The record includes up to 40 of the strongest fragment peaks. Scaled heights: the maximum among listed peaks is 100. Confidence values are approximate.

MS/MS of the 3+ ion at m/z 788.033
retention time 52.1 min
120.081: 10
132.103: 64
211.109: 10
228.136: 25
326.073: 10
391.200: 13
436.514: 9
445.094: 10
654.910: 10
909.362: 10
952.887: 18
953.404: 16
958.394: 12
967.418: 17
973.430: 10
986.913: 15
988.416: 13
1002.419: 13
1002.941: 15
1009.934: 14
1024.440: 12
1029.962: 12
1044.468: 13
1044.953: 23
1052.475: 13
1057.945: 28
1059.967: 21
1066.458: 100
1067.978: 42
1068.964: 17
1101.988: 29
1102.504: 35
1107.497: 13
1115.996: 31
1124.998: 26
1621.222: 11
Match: no confident match
Neutral mass: 2361.077 Da

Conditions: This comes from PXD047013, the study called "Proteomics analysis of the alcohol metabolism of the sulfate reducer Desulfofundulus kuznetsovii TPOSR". Sampled organism(s): Desulfofundulus sp. TPOSR. The sample: strain: TPOSR (DSM 110707); genome: GCF_011393055.1; material: cells; treatment: methanol (20 mM) as electron donor; time: mid-exponential phase. The digest was prepared with trypsin. Recorded with HCD fragmentation (instrument: Orbitrap Exploris 480).